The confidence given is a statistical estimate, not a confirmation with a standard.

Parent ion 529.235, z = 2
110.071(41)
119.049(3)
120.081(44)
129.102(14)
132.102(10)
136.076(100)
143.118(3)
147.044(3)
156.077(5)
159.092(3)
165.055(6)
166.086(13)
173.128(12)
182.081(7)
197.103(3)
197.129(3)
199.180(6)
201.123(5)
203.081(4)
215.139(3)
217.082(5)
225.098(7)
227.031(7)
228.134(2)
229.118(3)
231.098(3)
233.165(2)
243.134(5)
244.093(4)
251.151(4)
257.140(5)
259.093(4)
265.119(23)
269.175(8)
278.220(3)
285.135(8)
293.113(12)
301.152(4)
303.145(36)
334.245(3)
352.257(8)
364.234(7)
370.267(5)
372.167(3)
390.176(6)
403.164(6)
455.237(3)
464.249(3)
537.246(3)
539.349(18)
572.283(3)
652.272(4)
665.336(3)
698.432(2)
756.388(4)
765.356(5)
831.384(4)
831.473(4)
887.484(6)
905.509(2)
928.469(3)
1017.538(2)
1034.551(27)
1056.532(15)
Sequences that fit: {"YELDFSHF": 0.99}
Elemental formula: C51H64N10O15; Theoretical neutral mass: 1056.4553 Da; Share of listed intensity explained: 56%; Cleavages seen: 6 of 7; Protein: Toll-like receptor 2 (TLR2, O60603); Protein's organism: Homo sapiens; Order not fixed by the main ion series: Y1-E2
Ion assignments: 110.071 is immonium H, 120.081 is immonium F, 136.076 is immonium Y, 166.086 is y1, 197.103 is internal SH-28, 201.123 is internal LD-28, 215.139 is internal EL-28, 225.098 is internal SH, 229.118 is internal LD, 243.134 is internal EL, 265.119 is a2, 285.135 is y2-18, 293.113 is b2, 303.145 is y2, 372.167 is y3-18, 390.176 is y3, 537.246 is y4, 652.272 is y5, 765.356 is y6

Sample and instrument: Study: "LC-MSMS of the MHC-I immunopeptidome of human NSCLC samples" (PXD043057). Sample: Homo sapiens. Experimental condition: material: lung tumor tissue; clinical group: non-small cell lung carcinoma; extract: MHC class I immunoprecipitation (W6/32), eluted peptides. There was no protease digestion in this experiment. Spectra were acquired on orbitrap.